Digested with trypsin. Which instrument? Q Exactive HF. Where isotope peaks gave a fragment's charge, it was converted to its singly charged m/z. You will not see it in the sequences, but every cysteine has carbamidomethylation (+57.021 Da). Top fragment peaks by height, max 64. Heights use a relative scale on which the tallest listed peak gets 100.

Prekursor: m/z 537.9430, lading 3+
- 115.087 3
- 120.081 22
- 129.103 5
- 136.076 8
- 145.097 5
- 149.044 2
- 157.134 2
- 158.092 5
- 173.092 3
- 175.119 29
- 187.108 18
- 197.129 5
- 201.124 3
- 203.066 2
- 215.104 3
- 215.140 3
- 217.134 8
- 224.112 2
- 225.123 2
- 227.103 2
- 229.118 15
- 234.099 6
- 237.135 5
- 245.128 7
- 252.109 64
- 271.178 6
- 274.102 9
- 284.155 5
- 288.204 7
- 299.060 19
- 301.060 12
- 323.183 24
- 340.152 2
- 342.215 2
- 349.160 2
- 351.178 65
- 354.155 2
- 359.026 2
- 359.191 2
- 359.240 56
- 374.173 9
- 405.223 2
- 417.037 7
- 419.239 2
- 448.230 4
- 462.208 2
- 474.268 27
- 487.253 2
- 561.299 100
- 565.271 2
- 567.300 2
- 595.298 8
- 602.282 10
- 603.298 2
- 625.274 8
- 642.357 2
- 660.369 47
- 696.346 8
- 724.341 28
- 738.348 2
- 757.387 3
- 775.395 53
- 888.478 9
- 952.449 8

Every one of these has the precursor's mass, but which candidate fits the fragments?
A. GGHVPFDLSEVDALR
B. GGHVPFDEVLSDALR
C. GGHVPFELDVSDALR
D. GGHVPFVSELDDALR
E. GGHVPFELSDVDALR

Answer: C
Count the b and y ions that match: 8 for A, 9 for B, 14 for C, 8 for D and 11 for E.

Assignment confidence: high, 99%
Labelled peaks: 120.081 [F immonium]; 158.092 [y1-17]; 175.119 [y1]; 187.108 [int. VS]; 197.129 [int. VP]; 201.124 [int. LD-28]; 203.066 [int. SD]; 215.104 [int. DV]; 217.134 [int. PF-28]; 224.112 [a3]; 229.118 [int. LD]; 234.099 [b3-18]; 237.135 [int. HV]; 245.128 [int. PF]; 252.109 [b3]; 271.178 [y2-17]; 274.102 [int. SDA]; 288.204 [y2]; 323.183 [a4]; 342.215 [y3-17]; 351.178 [b4]; 359.240 [y3]; 374.173 [int. PFE]; 448.230 [b5]; 474.268 [y4]; 487.253 [int. PFEL]; 561.299 [y5]; 567.300 [a6]; 595.298 [b6]; 602.282 [int. PFELD]; 642.357 [y6-18]; 660.369 [y6]; 696.346 [a7]; 724.341 [b7]; 757.387 [y7-18]; 775.395 [y7]; 888.478 [y8]; 952.449 [b9]